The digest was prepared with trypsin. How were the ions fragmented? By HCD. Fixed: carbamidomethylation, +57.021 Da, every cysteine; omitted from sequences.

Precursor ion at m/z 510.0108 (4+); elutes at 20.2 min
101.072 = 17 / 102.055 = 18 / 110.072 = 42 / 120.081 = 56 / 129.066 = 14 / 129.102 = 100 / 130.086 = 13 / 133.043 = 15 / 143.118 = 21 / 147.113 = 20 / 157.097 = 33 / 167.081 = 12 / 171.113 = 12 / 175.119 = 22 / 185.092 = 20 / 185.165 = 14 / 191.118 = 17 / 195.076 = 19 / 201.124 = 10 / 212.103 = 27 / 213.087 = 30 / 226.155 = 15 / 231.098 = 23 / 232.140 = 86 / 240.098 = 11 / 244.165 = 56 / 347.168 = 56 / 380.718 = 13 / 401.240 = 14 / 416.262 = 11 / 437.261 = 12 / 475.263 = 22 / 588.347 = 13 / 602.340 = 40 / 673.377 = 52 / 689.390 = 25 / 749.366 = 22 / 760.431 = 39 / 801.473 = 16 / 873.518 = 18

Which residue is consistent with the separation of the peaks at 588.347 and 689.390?
The residue mass of threonine (T) is 101.048, which matches the gap of 101.043.

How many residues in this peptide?
19 residues.

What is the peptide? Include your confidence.
SPGPHCAQTEVIATLKN[Deamidated]GR - 99%

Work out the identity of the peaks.
y1 at 175.12, y2 at 232.14, y3 at 347.17, y4 at 475.26, y5 at 588.35, y6 at 689.39, y7 at 760.43, y7 2+ at 380.72, y8 at 873.52, y8 2+ at 437.26, b2 at 185.09, b2-H2O at 167.08, a2 at 157.10, imm Q at 101.07, imm E at 102.06, imm H at 110.07, imm C(cam) at 133.04

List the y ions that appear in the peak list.
y1, y2, y3, y4, y5, y6, y7 and y8.

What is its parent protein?
Growth-regulated alpha protein (CXCL1, P09341), residues 64 to 82.